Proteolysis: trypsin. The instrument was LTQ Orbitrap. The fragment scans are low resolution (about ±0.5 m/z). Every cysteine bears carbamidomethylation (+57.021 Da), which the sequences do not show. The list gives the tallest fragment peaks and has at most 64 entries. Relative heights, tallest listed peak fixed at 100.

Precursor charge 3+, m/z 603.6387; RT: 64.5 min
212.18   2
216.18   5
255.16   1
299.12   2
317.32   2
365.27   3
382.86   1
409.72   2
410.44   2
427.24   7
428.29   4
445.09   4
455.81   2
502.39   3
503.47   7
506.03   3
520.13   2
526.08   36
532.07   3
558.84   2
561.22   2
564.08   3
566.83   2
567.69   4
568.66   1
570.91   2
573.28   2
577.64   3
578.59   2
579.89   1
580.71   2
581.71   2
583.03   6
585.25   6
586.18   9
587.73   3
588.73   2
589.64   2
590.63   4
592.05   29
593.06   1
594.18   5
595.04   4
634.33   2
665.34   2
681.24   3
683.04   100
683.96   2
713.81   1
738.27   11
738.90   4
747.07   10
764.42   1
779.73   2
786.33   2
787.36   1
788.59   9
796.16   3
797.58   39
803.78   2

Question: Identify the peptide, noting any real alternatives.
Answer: TNTQPFDLQVYHPSR[+6.0201]
P(correct): 99%

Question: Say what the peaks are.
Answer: y3 365.27, y4 502.39, y5 665.34, y8²⁺ 503.47, y10²⁺ 634.33, y11²⁺ 683.04, y12²⁺ 747.07, y13²⁺ 797.58, b2 216.18, b4 445.09, y13-H2O²⁺ 788.59, y13-H2O³⁺ 526.08, b4-H2O 427.24, y12-H2O²⁺ or y12-NH3²⁺ 738.27

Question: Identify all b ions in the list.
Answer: b2 and b4.

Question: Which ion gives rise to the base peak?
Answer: m/z 683.04 is y11²⁺: the last 11 residues (PFDLQVYHPSR), charge 2+.

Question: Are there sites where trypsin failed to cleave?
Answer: No, none.